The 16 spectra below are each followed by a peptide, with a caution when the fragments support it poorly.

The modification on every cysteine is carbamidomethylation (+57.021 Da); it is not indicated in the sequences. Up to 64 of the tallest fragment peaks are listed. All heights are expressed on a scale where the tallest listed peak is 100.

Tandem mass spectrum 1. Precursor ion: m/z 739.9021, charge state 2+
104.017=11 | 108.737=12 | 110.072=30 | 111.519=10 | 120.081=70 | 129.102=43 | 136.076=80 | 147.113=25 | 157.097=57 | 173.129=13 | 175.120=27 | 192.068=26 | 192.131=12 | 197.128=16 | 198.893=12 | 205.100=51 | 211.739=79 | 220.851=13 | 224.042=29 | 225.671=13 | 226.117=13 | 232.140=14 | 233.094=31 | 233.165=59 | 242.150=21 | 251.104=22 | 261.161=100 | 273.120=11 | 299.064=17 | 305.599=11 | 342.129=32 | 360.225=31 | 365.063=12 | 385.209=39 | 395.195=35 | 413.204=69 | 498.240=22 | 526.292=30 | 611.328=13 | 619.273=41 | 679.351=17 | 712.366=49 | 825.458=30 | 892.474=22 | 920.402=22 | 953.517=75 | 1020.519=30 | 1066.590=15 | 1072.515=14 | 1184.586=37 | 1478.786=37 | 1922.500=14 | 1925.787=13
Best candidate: [-17.0265]-QTSIIQLTIHEGR 0.99
Molecular formula: C64H107N19O21 | Share of listed intensity explained: 28% | Bond coverage: 8 of 12 | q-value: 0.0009 | Neutral mass: 1477.790 Da | Order taken from the database: Q1-I4, H10-E11
Assignments: y1+ 175.120 | y2+ 232.140 | y4+ 498.240 | y5+ 611.328 | y6+ 712.366 | y7+ 825.458 | y8+ 953.517 | y9+ 1066.590 | b4+ 413.204 | b5+ 526.292 | b4-H2O+ 395.195 | a4+ 385.209 | imm(H) 110.072

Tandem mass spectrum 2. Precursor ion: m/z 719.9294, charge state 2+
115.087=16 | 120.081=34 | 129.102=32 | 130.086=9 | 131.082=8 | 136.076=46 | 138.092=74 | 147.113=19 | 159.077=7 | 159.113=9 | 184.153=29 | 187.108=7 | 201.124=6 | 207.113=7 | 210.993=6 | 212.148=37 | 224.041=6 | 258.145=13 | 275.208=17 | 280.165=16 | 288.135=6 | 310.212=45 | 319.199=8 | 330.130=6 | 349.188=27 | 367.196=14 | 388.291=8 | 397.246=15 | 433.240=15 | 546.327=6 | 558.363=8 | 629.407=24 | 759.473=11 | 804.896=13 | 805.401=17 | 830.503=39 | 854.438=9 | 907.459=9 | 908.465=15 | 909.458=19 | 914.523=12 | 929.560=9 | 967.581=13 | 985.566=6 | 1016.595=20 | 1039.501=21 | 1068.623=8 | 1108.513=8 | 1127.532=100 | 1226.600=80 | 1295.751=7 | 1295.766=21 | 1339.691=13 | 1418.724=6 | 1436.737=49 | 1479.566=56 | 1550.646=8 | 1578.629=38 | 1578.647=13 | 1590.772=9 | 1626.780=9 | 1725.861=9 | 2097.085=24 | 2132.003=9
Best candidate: TGVITPTAILEPVK 0.90
Molecular formula: C66H115N15O20 | Share of listed intensity explained: 9% | Bond coverage: 5 of 13 | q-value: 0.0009 | Neutral mass: 1437.844 Da | Order taken from the database: T1-G2, T5-L10, E11-V13
Assignments: y1+ 147.113 | y10+ 1068.623 | b2+ 159.077 | b3+ 258.145 | b10+ 967.581 | y1-H2O+ 129.102 | y1-NH3+ 130.086 | a2+ 131.082

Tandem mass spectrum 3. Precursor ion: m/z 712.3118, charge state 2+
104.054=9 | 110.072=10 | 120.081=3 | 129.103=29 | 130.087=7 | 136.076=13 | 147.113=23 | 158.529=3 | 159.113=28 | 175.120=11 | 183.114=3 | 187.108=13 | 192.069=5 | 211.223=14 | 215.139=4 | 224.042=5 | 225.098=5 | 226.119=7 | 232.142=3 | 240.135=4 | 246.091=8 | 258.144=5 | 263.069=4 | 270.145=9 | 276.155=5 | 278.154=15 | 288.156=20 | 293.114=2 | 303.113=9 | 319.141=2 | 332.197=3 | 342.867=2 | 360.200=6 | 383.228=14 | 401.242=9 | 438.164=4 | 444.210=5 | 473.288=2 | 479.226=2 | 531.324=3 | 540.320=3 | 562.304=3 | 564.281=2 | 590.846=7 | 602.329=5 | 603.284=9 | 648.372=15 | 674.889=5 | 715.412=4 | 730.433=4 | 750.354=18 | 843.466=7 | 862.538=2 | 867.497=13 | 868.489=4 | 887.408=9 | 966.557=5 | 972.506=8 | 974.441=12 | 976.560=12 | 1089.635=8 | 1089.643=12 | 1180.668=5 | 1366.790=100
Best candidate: MNGFSHFNEQGR 0.99
Molecular formula: C60H86N20O19S | Share of listed intensity explained: 19% | Bond coverage: 9 of 11 | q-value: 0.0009 | Neutral mass: 1422.609 Da | Order taken from the database: M1-N2, N8-E9
Assignments: y1+ 175.120 | y2+ 232.142 | y3+ 360.200 | y5+ 603.284 | y6+ 750.354 | y7+ 887.408 | y7++ 444.210 | y8+ 974.441 | b2+ 246.091 | b3+ 303.113 | imm(M) 104.054 | imm(H) 110.072 | imm(F) 120.081

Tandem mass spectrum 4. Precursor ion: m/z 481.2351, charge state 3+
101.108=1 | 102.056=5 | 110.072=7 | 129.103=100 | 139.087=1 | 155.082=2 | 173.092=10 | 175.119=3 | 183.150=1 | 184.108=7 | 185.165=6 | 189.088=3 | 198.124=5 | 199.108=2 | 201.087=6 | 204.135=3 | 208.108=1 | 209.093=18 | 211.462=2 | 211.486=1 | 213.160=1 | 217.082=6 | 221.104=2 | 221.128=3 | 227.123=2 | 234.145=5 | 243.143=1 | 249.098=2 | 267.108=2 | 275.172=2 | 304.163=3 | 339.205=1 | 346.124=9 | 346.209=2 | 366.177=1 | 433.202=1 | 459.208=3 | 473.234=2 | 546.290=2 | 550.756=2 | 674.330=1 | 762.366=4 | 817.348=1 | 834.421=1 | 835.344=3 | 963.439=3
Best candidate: IVEHKDASEEER 0.90
Molecular formula: C59H96N18O24 | Share of listed intensity explained: 14% | Bond coverage: 7 of 11 | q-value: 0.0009 | Neutral mass: 1440.683 Da | Order taken from the database: I1-V2, D6-E9
Assignments: y1+ 175.119 | y2+ 304.163 | y3+ 433.202 | y7+ 835.344 | y8+ 963.439 | y9++ 550.756 | b2+ 213.160 | a2+ 185.165 | imm(K) 101.108 | imm(E) 102.056 | imm(H) 110.072

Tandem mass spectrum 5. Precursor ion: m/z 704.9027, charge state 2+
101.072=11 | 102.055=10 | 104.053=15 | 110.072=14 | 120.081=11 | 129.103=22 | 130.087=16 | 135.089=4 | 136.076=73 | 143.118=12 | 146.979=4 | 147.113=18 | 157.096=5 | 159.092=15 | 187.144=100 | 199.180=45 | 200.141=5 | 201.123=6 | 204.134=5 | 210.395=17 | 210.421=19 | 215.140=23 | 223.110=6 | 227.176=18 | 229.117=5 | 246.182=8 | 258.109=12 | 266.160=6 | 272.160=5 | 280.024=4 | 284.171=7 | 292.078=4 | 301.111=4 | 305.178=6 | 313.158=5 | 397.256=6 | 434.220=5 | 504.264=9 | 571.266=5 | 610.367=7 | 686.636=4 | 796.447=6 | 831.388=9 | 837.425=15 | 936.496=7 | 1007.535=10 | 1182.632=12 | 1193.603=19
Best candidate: LLSADLWAAALHK 0.99
Molecular formula: C66H105N17O17 | Share of listed intensity explained: 33% | Bond coverage: 6 of 12 | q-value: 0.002 | Neutral mass: 1407.791 Da | Order taken from the database: S3-L6
Assignments: y1+ 147.113 | y2+ 284.171 | y3+ 397.256 | y6+ 610.367 | y7+ 796.447 | y11+ 1182.632 | b2+ 227.176 | y1-H2O+ 129.103 | y1-NH3+ 130.087 | y2-H2O+ 266.160 | y9-NH3+ 1007.535 | y9-NH3++ 504.264 | a2+ 199.180 | int LSA 272.160 | imm(H) 110.072 | imm(W) 159.092

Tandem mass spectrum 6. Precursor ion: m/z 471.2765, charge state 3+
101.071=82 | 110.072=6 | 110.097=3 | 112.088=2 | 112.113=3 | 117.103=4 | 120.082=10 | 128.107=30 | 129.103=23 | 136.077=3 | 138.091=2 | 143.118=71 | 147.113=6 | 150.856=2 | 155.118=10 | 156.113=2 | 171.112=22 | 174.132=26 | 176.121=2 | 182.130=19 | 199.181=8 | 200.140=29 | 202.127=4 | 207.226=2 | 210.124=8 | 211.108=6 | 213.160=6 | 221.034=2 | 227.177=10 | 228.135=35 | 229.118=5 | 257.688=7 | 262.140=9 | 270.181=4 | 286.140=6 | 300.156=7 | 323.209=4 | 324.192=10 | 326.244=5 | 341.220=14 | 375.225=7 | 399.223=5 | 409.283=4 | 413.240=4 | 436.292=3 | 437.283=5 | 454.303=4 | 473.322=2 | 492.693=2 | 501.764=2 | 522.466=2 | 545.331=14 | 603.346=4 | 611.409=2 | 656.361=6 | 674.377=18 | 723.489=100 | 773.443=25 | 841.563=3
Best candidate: LLNIIDANAVLDK 0.90
Molecular formula: C63H110N16O20 | Share of listed intensity explained: 16% | Bond coverage: 7 of 12 | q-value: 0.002 | Neutral mass: 1410.808 Da | Order taken from the database: I5-N8, A9-V10
Assignments: y1+ 147.113 | y2+ 262.140 | y3+ 375.225 | y5+ 545.331 | b2+ 227.177 | b3+ 341.220 | b4+ 454.303 | y1-H2O+ 129.103 | b3-H2O+ 323.209 | b3-NH3+ 324.192 | b4-H2O+ 436.292 | a2+ 199.181

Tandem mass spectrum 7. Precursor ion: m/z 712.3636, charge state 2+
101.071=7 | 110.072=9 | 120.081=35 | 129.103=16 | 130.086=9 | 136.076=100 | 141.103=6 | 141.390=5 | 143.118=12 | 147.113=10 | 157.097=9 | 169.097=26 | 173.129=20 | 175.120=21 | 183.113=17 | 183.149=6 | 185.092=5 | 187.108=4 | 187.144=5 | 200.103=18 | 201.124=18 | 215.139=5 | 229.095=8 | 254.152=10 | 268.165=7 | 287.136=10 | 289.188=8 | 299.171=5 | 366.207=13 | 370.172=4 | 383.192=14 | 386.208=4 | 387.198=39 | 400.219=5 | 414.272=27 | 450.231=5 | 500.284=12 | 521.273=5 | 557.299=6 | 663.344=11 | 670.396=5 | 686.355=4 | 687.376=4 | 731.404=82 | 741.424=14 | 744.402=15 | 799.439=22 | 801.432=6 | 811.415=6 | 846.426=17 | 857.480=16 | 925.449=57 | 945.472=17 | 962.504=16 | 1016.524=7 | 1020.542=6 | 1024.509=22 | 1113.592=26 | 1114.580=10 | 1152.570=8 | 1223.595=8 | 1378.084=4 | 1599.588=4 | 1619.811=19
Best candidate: LSAQVDFYIPDR 0.99
Molecular formula: C65H98N16O20 | Share of listed intensity explained: 47% | Bond coverage: 8 of 11 | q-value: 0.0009 | Neutral mass: 1422.713 Da | Order taken from the database: L1-S2, D6-F7, P10-D11
Assignments: y1+ 175.120 | y3+ 387.198 | y4+ 500.284 | y5+ 663.344 | y7+ 925.449 | y8+ 1024.509 | y9+ 1152.570 | y10+ 1223.595 | b2+ 201.124 | b4+ 400.219 | y3-NH3+ 370.172 | b2-H2O+ 183.113 | b3-H2O+ 254.152 | b4-NH3+ 383.192 | a2+ 173.129 | int AQ 200.103 | int SAQ 287.136 | int AQV 299.171 | int FYIP 521.273 | imm(Q) 101.071 | imm(F) 120.081 | imm(Y) 136.076

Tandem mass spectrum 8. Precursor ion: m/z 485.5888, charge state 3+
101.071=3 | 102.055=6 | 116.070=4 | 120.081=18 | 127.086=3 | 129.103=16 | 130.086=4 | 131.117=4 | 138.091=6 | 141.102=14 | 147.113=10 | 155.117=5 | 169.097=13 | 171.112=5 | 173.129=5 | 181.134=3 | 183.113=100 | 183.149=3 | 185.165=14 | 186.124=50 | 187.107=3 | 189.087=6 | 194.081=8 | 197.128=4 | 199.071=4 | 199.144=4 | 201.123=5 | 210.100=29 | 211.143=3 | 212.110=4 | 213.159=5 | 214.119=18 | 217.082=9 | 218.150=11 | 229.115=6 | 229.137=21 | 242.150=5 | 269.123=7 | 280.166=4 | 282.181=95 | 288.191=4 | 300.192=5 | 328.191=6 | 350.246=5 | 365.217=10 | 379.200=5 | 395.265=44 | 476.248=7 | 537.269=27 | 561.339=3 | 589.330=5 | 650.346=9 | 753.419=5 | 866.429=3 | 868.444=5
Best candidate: KYSPISELGDFAK 0.99
Molecular formula: C67H103N15O21 | Share of listed intensity explained: 35% | Bond coverage: 8 of 12 | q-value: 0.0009 | Neutral mass: 1453.745 Da | Order taken from the database: K1-S3, S6-E7, G9-D10
Assignments: y1+ 147.113 | y2+ 218.150 | y3+ 365.217 | y3++ 183.113 | y5+ 537.269 | y6+ 650.346 | y8+ 866.429 | b3+ 379.200 | b4+ 476.248 | b5+ 589.330 | y1-H2O+ 129.103 | y1-NH3+ 130.086 | y2-NH3+ 201.123 | a5+ 561.339 | imm(E) 102.055 | imm(F) 120.081

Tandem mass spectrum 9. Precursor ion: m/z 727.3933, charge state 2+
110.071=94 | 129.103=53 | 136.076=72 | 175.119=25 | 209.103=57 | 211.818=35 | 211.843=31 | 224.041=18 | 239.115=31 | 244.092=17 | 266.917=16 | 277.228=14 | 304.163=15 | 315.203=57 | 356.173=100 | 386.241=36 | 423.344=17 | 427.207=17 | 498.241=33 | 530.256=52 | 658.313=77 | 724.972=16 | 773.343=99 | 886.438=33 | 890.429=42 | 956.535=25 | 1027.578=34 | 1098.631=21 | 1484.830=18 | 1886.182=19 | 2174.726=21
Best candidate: FAHAASLAVAEAPAK 0.90
Molecular formula: C66H104N18O19 | Share of listed intensity explained: 39% | Bond coverage: 5 of 14 | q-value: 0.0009 | Neutral mass: 1452.772 Da | Order taken from the database: F1-H3, S6-E11, P13-K15
Assignments: y3+ 315.203 | y4+ 386.241 | y10+ 956.535 | y11+ 1027.578 | y12+ 1098.631 | b3+ 356.173 | b4+ 427.207 | b5+ 498.241 | y1-H2O+ 129.103 | imm(H) 110.071

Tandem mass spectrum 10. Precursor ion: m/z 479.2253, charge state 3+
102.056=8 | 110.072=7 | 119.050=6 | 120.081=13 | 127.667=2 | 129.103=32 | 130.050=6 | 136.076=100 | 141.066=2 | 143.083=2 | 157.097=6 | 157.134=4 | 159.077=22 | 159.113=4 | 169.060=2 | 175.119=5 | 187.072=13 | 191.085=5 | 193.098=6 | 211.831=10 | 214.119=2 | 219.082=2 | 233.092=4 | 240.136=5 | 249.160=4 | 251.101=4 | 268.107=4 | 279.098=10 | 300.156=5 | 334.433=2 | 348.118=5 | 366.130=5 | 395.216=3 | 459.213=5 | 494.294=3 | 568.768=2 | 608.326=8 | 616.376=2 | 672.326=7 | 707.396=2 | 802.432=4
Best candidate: DAIYDSVNVHM[+15.9949]R 0.90
Molecular formula: C60H94N18O21S | Share of listed intensity explained: 61% | Bond coverage: 5 of 11 | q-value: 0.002 | Neutral mass: 1434.654 Da | Order taken from the database: D1-A2, Y4-V7, N8-V9, H10-M11
Assignments: y1+ 175.119 | y3+ 459.213 | y5+ 672.326 | y9++ 568.768 | b2+ 187.072 | b3+ 300.156 | y3-CH4SO+ 395.216 | y5-CH4SO+ 608.326 | y6-CH4SO+ 707.396 | b2-H2O+ 169.060 | a2+ 159.077 | int VN 214.119 | int YD-CO 251.101 | int YD 279.098 | int YDS-H2O 348.118 | int YDS 366.130 | imm(H) 110.072 | imm(Y) 136.076

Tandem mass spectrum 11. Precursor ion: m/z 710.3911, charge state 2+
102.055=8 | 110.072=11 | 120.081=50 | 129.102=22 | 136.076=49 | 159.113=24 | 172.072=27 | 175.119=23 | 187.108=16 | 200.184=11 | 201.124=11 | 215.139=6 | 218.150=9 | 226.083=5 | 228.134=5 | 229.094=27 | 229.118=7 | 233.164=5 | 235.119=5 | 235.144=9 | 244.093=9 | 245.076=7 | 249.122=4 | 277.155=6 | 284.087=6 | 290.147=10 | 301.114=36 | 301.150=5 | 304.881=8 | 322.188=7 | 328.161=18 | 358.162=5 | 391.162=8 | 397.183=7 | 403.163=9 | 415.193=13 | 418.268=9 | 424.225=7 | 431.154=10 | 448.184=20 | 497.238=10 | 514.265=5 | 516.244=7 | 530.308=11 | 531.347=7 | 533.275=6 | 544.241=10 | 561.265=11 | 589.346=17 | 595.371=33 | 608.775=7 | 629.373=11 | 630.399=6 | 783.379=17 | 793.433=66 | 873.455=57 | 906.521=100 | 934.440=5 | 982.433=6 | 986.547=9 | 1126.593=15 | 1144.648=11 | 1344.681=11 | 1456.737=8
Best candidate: SVNNVLGFPGIFR 0.99
Molecular formula: C66H102N18O17 | Share of listed intensity explained: 37% | Bond coverage: 8 of 12 | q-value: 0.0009 | Neutral mass: 1418.768 Da | Order taken from the database: S1-V2, G7-F8, P9-I11
Assignments: y1+ 175.119 | y2+ 322.188 | y5+ 589.346 | y7+ 793.433 | y8+ 906.521 | b2+ 187.108 | b3+ 301.150 | b4+ 415.193 | b5+ 514.265 | b4-H2O+ 397.183 | b5-NH3+ 497.238 | a2+ 159.113 | int VNN 328.161 | imm(F) 120.081

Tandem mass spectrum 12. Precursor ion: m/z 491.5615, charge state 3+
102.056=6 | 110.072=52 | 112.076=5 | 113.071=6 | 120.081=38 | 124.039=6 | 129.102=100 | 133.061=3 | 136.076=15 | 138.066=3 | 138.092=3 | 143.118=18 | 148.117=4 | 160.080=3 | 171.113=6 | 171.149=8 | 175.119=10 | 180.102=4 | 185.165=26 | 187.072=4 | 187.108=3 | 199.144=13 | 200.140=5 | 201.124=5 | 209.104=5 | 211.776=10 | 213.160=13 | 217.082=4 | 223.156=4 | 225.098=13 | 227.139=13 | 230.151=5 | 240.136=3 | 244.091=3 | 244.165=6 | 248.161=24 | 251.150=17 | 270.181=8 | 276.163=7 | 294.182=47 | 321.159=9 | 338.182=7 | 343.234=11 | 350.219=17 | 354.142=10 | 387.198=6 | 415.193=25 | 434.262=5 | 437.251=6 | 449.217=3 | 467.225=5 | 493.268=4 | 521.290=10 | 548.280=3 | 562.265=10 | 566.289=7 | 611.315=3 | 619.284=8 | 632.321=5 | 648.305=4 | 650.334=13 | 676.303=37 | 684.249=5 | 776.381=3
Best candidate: REEFGGM[+15.9949]ESSVTK 0.99
Molecular formula: C60H97N17O24S | Share of listed intensity explained: 40% | Bond coverage: 8 of 12 | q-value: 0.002 | Neutral mass: 1471.663 Da | Order taken from the database: R1-E3, S10-V11, T12-K13
Assignments: y2+ 248.161 | y4+ 434.262 | y5+ 521.290 | y6+ 650.334 | b3+ 415.193 | b4+ 562.265 | b5+ 619.284 | b6+ 676.303 | y1-H2O+ 129.102 | y2-H2O+ 230.151 | y6-H2O+ 632.321 | a3+ 387.198 | a6+ 648.305 | imm(E) 102.056 | imm(F) 120.081

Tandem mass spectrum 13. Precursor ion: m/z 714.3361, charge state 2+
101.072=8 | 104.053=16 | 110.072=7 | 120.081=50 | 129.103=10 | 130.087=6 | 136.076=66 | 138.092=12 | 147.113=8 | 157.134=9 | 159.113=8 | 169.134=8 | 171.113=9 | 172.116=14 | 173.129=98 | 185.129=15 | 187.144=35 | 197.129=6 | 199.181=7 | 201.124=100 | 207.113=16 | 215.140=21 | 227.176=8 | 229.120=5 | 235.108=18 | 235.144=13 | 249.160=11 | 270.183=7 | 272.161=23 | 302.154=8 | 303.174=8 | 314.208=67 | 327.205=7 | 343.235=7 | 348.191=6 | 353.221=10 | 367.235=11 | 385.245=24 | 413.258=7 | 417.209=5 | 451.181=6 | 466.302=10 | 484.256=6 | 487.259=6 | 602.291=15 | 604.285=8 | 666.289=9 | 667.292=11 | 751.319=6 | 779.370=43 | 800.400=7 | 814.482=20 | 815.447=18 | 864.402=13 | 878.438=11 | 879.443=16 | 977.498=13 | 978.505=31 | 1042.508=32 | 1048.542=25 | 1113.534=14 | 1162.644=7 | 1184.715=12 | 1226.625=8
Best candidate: FSTDILM[+15.9949]DWQR 0.90
Molecular formula: C63H94N16O20S | Share of listed intensity explained: 15% | Bond coverage: 6 of 10 | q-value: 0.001 | Neutral mass: 1426.658 Da | Order taken from the database: F1-S2, T3-D4, D8-W9, Q10-R11
Assignments: y2+ 303.174 | y4+ 604.285 | y5+ 751.319 | y6+ 864.402 | y7+ 977.498 | b2+ 235.108 | b4+ 451.181 | y6-CH4SO+ 800.400 | a2+ 207.113 | imm(Q) 101.072 | imm(M) 104.053 | imm(F) 120.081

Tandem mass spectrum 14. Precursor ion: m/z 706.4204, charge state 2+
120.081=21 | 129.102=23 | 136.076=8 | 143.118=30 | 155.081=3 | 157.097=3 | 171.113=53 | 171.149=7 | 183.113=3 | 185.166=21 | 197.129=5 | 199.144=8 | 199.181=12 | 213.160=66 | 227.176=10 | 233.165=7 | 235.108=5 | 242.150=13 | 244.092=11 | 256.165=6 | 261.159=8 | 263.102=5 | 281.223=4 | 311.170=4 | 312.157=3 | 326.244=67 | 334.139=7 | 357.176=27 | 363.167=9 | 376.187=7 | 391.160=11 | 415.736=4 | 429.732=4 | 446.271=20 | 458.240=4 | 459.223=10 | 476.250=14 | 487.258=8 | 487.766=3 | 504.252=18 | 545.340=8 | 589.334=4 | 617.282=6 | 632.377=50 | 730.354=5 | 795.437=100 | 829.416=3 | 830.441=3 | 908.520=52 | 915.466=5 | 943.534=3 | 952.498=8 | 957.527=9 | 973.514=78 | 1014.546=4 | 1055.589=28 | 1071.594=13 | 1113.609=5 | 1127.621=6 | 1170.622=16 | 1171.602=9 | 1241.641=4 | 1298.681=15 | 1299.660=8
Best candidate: VILIPGIGMVNTGK 0.60
Neutral mass: 1410.826 Da
Assignments: y10+ 973.514 | y10++ 487.258 | b2+ 213.160 | b3+ 326.244 | y1-H2O+ 129.102 | y9-H2O++ 429.732 | a2+ 185.166

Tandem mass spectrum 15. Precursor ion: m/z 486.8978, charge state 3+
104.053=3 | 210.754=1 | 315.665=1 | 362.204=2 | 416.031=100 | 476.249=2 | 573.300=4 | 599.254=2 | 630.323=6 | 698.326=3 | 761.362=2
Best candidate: GGEFHAVMGPNGTGK 0.90
Molecular formula: C62H95N19O20S | Share of listed intensity explained: 19% | Bond coverage: 6 of 14 | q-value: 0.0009 | Neutral mass: 1457.672 Da | Order taken from the database: G1-A6, G12-K15
Assignments: y4+ 362.204 | y5+ 476.249 | y6+ 573.300 | y7+ 630.323 | y7++ 315.665 | y8+ 761.362 | b6+ 599.254 | b7+ 698.326 | imm(M) 104.053

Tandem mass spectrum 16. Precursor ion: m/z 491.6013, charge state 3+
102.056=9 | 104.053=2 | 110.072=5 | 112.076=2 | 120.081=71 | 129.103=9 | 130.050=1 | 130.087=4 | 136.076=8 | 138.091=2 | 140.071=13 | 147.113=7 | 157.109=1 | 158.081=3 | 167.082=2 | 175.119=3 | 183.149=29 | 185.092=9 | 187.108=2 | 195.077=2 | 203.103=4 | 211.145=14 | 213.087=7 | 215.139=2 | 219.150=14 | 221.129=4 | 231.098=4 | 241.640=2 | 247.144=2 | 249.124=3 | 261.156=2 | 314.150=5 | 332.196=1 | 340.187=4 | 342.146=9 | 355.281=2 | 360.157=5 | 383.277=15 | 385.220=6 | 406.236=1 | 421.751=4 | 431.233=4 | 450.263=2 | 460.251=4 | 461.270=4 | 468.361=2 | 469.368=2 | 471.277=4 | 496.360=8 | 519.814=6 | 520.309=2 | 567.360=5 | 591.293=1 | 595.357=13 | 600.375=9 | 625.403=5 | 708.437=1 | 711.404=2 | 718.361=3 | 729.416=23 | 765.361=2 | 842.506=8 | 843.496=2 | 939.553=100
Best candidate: RDIPLISSMGAANK 0.90
Molecular formula: C62H109N19O20S | Share of listed intensity explained: 12% | Bond coverage: 9 of 13 | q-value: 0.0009 | Neutral mass: 1471.782 Da | Order taken from the database: R1-I3, G10-A11
Assignments: y1+ 147.113 | y2+ 261.156 | y3+ 332.196 | y5+ 460.251 | y6+ 591.293 | y8+ 765.361 | b3+ 385.220 | b4++ 241.640 | b5+ 595.357 | b6+ 708.437 | y1-H2O+ 129.103 | y1-NH3+ 130.087 | a5+ 567.360 | imm(M) 104.053

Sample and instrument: Sample organism: Bacillus subtilis subsp. subtilis str. 168. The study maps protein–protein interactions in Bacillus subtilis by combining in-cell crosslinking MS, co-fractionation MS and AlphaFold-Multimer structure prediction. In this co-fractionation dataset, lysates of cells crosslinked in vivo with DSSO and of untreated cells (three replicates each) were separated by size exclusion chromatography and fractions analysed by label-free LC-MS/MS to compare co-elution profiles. Sample conditions: strain: 168. Protein cleavage by trypsin. Mass spectrometer: Q Exactive.